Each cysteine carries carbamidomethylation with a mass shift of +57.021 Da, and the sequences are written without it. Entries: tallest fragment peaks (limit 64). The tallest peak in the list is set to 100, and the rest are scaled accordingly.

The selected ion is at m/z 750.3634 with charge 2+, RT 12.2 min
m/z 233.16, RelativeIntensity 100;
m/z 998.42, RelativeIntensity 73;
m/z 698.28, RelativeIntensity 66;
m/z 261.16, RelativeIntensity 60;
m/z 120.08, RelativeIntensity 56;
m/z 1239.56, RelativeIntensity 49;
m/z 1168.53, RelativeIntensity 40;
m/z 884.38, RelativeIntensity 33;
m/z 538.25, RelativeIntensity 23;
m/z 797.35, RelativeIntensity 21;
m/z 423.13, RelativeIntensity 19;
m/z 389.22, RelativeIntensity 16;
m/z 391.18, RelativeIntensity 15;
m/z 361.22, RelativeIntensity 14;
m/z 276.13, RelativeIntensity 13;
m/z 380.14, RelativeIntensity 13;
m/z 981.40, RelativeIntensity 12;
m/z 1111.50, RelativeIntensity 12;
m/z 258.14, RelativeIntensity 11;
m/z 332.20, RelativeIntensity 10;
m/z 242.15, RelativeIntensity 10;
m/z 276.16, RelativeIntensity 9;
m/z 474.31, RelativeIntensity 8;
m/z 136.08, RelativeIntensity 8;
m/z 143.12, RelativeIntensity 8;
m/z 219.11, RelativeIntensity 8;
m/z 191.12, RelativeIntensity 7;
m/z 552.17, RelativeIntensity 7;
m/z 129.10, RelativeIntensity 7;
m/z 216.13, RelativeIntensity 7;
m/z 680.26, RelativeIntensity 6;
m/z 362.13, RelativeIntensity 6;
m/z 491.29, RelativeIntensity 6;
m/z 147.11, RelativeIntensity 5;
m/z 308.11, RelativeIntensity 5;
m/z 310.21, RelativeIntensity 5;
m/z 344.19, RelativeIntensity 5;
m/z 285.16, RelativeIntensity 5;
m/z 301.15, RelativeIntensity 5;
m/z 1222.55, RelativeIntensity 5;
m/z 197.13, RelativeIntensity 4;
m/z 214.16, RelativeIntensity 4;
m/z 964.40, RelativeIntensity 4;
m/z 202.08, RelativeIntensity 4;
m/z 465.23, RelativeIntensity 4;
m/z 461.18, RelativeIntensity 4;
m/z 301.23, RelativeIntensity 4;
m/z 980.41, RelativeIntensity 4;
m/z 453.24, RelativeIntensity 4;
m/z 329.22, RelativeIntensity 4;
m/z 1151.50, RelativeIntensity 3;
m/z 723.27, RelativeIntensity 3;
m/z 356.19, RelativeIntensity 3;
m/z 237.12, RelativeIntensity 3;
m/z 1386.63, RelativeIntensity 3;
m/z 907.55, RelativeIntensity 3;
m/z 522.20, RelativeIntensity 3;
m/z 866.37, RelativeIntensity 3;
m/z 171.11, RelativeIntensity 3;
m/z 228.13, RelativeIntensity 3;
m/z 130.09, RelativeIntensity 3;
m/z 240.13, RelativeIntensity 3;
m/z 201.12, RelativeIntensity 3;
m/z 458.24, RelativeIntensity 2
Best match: LFAGINSVCFDEK [almost certain]
PTMs: only the fixed ones; Monoisotopic mass: 1498.7126 Da; Error: -0.2 ppm; Intensity explained: 87%; Bonds covered: 12 of 12; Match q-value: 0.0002; Observed mass: 1498.712 Da; Order not fixed by the main ion series: none
Labelled peaks:
m/z 233.16, RelativeIntensity 100, label a2;
m/z 998.42, RelativeIntensity 73, label y8;
m/z 698.28, RelativeIntensity 66, label y5;
m/z 261.16, RelativeIntensity 60, label b2;
m/z 120.08, RelativeIntensity 56, label imm F;
m/z 1239.56, RelativeIntensity 49, label y11;
m/z 1168.53, RelativeIntensity 40, label y10;
m/z 884.38, RelativeIntensity 33, label y7;
m/z 538.25, RelativeIntensity 23, label y4;
m/z 797.35, RelativeIntensity 21, label y6;
m/z 423.13, RelativeIntensity 19, label CFD internal;
m/z 389.22, RelativeIntensity 16, label b4;
m/z 391.18, RelativeIntensity 15, label y3;
m/z 361.22, RelativeIntensity 14, label a4;
m/z 276.13, RelativeIntensity 13, label FAG internal;
m/z 380.14, RelativeIntensity 13, label n/a;
m/z 981.40, RelativeIntensity 12, label y8-17;
m/z 1111.50, RelativeIntensity 12, label y9;
m/z 258.14, RelativeIntensity 11, label y2-18;
m/z 332.20, RelativeIntensity 10, label b3;
m/z 242.15, RelativeIntensity 10, label AGI internal;
m/z 276.16, RelativeIntensity 9, label y2;
m/z 474.31, RelativeIntensity 8, label n/a;
m/z 136.08, RelativeIntensity 8, label n/a;
m/z 143.12, RelativeIntensity 8, label GI-28 internal;
m/z 219.11, RelativeIntensity 8, label FA internal;
m/z 191.12, RelativeIntensity 7, label FA-28 internal;
m/z 552.17, RelativeIntensity 7, label CFDE internal;
m/z 129.10, RelativeIntensity 7, label y1-18;
m/z 216.13, RelativeIntensity 7, label n/a;
m/z 680.26, RelativeIntensity 6, label n/a;
m/z 362.13, RelativeIntensity 6, label n/a;
m/z 491.29, RelativeIntensity 6, label n/a;
m/z 147.11, RelativeIntensity 5, label y1;
m/z 308.11, RelativeIntensity 5, label CF internal;
m/z 310.21, RelativeIntensity 5, label n/a;
m/z 344.19, RelativeIntensity 5, label n/a;
m/z 285.16, RelativeIntensity 5, label GIN internal;
m/z 301.15, RelativeIntensity 5, label NSV internal;
m/z 1222.55, RelativeIntensity 5, label y11-17;
m/z 197.13, RelativeIntensity 4, label n/a;
m/z 214.16, RelativeIntensity 4, label n/a;
m/z 964.40, RelativeIntensity 4, label n/a;
m/z 202.08, RelativeIntensity 4, label NS internal;
m/z 465.23, RelativeIntensity 4, label n/a;
m/z 461.18, RelativeIntensity 4, label NSVC internal;
m/z 301.23, RelativeIntensity 4, label n/a;
m/z 980.41, RelativeIntensity 4, label y8-18;
m/z 453.24, RelativeIntensity 4, label n/a;
m/z 329.22, RelativeIntensity 4, label n/a;
m/z 1151.50, RelativeIntensity 3, label y10-17;
m/z 723.27, RelativeIntensity 3, label n/a;
m/z 356.19, RelativeIntensity 3, label AGIN internal;
m/z 237.12, RelativeIntensity 3, label n/a;
m/z 1386.63, RelativeIntensity 3, label y12;
m/z 907.55, RelativeIntensity 3, label n/a;
m/z 522.20, RelativeIntensity 3, label VCFD internal;
m/z 866.37, RelativeIntensity 3, label y7-18;
m/z 171.11, RelativeIntensity 3, label GI internal;
m/z 228.13, RelativeIntensity 3, label IN internal;
m/z 130.09, RelativeIntensity 3, label y1-17;
m/z 240.13, RelativeIntensity 3, label n/a;
m/z 201.12, RelativeIntensity 3, label n/a;
m/z 458.24, RelativeIntensity 2, label n/a

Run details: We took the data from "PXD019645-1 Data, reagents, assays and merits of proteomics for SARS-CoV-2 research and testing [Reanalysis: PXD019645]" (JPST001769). Protease: trypsin. Spectra were acquired on Orbitrap Fusion Lumos.